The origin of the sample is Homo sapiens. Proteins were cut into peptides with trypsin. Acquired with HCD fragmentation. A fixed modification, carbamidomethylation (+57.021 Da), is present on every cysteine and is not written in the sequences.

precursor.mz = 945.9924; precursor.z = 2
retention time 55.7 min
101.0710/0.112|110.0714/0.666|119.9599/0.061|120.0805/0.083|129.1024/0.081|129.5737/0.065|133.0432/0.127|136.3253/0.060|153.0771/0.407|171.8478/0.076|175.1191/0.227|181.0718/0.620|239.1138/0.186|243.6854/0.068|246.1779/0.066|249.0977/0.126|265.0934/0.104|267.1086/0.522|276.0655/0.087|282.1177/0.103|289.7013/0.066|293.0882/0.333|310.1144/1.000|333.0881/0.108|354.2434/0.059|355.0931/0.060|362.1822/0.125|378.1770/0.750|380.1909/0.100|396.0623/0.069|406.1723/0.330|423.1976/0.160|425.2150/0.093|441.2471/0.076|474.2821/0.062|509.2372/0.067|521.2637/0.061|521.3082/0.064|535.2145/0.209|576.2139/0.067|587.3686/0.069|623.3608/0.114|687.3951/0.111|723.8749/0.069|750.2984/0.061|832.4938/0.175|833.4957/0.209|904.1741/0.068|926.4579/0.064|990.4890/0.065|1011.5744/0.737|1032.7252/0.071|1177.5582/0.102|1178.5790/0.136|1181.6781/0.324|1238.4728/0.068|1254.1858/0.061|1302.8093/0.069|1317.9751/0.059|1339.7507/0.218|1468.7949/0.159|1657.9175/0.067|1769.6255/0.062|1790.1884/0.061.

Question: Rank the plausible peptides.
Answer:
  [Carbamyl]-HEIEGTGLPQAQLLWR (confidence 99%)

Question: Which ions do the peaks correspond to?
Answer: 101.0710 immonium Q | 110.0714 immonium H | 153.0771 a1 | 175.1191 y1 | 181.0718 b1 | 282.1177 a2 | 310.1144 b2 | 423.1976 b3 | 425.2150 int PQAQ | 441.2471 int QAQL | 474.2821 y3 | 587.3686 y4 | 1011.5744 y8 | 1181.6781 y10 | 1339.7507 y12 | 1468.7949 y13

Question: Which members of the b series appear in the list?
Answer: b1, b2 and b3.

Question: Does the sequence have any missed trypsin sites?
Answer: No missed sites.

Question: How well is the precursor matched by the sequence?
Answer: The error is -2.4 ppm, given a calculated m/z of 945.9947.

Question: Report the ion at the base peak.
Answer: The annotation at m/z 310.1144 is b2, which stands for the first 2 residues (HE), charge 1+.